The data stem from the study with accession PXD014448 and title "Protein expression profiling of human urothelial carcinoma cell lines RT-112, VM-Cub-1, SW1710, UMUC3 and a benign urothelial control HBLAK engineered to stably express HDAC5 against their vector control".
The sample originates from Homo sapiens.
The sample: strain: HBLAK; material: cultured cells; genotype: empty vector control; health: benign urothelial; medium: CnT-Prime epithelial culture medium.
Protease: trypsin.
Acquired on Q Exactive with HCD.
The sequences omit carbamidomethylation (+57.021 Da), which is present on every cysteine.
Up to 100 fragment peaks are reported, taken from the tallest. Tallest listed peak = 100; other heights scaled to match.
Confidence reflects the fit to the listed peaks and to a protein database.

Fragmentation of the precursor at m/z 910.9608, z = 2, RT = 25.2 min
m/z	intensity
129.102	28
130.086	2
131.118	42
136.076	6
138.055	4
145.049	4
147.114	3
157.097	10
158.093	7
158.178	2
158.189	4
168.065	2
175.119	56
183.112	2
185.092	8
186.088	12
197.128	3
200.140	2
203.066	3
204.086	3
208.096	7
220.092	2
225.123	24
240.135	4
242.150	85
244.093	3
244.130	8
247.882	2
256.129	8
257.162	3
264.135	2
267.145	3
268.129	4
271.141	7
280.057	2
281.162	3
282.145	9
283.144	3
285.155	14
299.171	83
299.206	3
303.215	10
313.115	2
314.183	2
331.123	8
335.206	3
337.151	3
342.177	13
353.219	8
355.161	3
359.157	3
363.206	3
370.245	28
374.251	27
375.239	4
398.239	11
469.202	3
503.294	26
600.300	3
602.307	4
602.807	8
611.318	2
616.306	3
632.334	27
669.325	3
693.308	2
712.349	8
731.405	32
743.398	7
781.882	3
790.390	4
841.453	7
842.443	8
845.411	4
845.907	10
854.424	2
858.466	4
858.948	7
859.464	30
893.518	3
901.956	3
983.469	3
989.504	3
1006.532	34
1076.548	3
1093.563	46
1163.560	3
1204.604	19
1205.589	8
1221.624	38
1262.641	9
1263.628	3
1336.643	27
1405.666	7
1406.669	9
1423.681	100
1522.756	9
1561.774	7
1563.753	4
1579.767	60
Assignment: LQGVSDQSFQVEEAKR - 99%
PTMs: none
Monoisotopic mass: 1819.9064 Da
Source protein: Laminin subunit gamma-2 (LAMC2, Q13753)
Location: 858-873
Order taken from the database: none
What each peak is: [(129.102, "int GV-28"), (157.097, "int GV"), (158.093, "y_1-17"), (175.119, "y_1"), (186.088, "int QG"), (200.140, "int AK"), (203.066, "int SD"), (225.123, "b_2-17"), (242.150, "b_2"), (244.093, "int DQ"), (244.130, "int GVS"), (281.162, "b_3-18"), (282.145, "b_3-17"), (285.155, "int QGV"), (299.171, "b_3"), (303.215, "y_2"), (313.115, "int SDQ-18"), (331.123, "int SDQ"), (359.157, "int GVSD"), (370.245, "a_4"), (374.251, "y_3"), (398.239, "b_4"), (503.294, "y_4"), (600.300, "b_6"), (602.307, "y_10-18(2+)"), (602.807, "y_10-17(2+)"), (611.318, "y_10(2+)"), (632.334, "y_5"), (712.349, "y_12(2+)"), (731.405, "y_6"), (781.882, "y_14-17(2+)"), (790.390, "y_14(2+)"), (841.453, "y_7-18"), (842.443, "y_7-17"), (845.411, "y_15-18(2+)"), (845.907, "y_15-17(2+)"), (854.424, "y_15(2+)"), (859.464, "y_7"), (901.956, "prec-18(2+)"), (989.504, "y_8-17"), (1006.532, "y_8"), (1076.548, "y_9-17"), (1093.563, "y_9"), (1204.604, "y_10-17"), (1221.624, "y_10"), (1336.643, "y_11"), (1405.666, "y_12-18"), (1406.669, "y_12-18 13C"), (1423.681, "y_12"), (1522.756, "y_13"), (1561.774, "y_14-18"), (1579.767, "y_14")]